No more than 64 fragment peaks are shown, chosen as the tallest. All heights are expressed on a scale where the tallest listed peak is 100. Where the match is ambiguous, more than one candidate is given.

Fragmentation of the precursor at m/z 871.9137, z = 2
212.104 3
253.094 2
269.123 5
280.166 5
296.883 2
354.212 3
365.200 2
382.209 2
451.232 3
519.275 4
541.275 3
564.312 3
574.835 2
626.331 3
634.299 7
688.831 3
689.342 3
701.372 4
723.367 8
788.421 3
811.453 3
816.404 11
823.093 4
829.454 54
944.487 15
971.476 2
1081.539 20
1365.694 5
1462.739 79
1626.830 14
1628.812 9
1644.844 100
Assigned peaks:
- y7, 829.45
- y8 +D, 944.49
- y9 +H, 1081.54
- y9++, 541.28
- y11++ +GL, 626.33
- y12 +N, 1365.69
- y13 +P, 1462.74
- y14++ +I, 788.42
- y7-H2O, 811.45
- y13-NH3++, 723.37
- b3-H3PO4, 280.17
- b5-H3PO4, 451.23
- b6-H3PO4, 564.31
- b7-H3PO4, 701.37
- b8-H3PO4, 816.40
- a2, 253.09
- internal-PN, 212.10
- internal-IPNG, 382.21
- internal-PNGLHD, 634.30
Peptide candidates:
- S(+79.97)IPNGLHDPSSTYIR(+6.02): very high, 99%
Mods: phosphorylation on S1 and a heavy SILAC label on R15 | Mass error: -0.2 ppm | Intensity explained: 60% | Backbone bonds with an ion: 7 of 14 | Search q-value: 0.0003 | Protein match: Coiled-coil domain-containing protein 85C (CCDC85C, A6NKD9) | Observed mass: 1741.813 Da

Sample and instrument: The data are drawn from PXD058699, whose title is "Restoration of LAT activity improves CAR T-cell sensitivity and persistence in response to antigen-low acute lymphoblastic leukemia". The sample is from Homo sapiens. The digestion used trypsin. Instrument used: Q Exactive HF-X. Where isotope peaks gave a fragment's charge, it was converted to its singly charged m/z.